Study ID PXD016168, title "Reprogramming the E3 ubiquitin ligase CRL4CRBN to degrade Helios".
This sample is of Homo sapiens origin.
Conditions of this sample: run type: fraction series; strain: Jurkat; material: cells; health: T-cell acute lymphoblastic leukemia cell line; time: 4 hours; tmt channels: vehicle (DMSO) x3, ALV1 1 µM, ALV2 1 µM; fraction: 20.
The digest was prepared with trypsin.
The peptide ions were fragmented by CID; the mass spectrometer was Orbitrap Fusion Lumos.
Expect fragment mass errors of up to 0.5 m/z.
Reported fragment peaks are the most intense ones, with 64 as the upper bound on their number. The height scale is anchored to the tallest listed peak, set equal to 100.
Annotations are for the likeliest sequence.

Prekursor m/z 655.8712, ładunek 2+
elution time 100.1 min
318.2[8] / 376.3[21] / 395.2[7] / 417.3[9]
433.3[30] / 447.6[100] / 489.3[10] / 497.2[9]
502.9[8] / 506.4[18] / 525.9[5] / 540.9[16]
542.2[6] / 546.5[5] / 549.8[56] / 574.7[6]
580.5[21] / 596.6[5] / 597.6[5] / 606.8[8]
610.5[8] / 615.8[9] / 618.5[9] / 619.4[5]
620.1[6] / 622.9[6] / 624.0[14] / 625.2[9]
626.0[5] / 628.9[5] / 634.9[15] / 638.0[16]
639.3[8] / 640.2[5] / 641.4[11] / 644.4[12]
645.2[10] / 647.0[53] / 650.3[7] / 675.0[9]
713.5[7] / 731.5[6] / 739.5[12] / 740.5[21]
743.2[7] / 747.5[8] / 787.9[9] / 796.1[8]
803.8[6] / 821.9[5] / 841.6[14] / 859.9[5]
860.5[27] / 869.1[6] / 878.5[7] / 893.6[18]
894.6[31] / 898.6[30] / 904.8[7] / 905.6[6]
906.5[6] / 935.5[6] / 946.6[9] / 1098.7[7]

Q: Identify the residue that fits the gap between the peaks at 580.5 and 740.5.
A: gap=160.0; residue=cysteine (C) with carbamidomethylation; residue mass=160.0

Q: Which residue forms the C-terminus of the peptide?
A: K, lysine.

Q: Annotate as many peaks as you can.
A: y(1) 376.3, y(2) 433.3, y(3) 580.5, y(4) 740.5, y(5) 841.6, y(6) 898.6, y(7)²⁺ 506.4, y(8) 1098.7, y(8)²⁺ 549.8, b(7) 731.5, b(8) 878.5, b(9) 935.5, b(7)-H2O 713.5, b(8)-H2O 860.5, precursor-H2O²⁺ 647.0

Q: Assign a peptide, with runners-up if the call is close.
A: LVSLGTC(+57.02)FGK(+229.16)
Confidence: confident
Next best: nothing close

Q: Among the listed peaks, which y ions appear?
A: y1, y2, y3, y4, y5, y6, y7 and y8.

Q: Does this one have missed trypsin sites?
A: Zero.

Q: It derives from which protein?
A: 60S ribosome subunit biogenesis protein NIP7 homolog (NIP7, Q9Y221), residues 63 to 72.

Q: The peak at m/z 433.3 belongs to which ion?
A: m/z 433.3 is due to y(2), that is, the last 2 residues (GK), charge 1+.